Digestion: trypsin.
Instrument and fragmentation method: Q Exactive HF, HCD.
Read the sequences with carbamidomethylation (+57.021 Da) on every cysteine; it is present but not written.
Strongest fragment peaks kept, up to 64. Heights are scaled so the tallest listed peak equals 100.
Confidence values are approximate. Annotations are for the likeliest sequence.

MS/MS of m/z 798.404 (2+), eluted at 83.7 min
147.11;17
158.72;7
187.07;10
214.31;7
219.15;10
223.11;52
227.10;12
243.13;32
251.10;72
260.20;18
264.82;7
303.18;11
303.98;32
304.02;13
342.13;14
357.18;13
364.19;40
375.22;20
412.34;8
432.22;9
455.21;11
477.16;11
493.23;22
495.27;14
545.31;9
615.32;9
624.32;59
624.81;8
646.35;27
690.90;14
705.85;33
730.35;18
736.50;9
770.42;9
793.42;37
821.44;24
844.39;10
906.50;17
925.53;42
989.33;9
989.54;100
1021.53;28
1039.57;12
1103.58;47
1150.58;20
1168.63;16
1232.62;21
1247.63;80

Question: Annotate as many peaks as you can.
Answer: {"147.11": "y1 +K", "260.20": "y2 +L", "375.22": "y3 +D", "821.44": "y7", "989.54": "y9 +PA", "495.27": "y9 2+", "1103.58": "y10 +N", "1232.62": "y11 +E", "251.10": "b2 +SY", "364.19": "b3 +L", "493.23": "b4 +E", "925.53": "y9-CH4SO", "1039.57": "y10-CH4SO", "844.39": "b8-H2O", "223.11": "a2", "243.13": "LE internal", "357.18": "LEN internal", "615.32": "PASM[Oxidation]VL internal"}

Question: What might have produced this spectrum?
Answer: SYLENPASM[Oxidation]VLDLK
Confidence: 99%
Not ruled out: none in contention
Looks chimeric with: GEYPEDLFTLEQR, 2+, precursor 798.88. Ions: b2 187.07, y2 303.18, y3 432.22, y4 545.31, y5 646.35, y7 906.50, y8 1021.53, y9 1150.58, y10 1247.63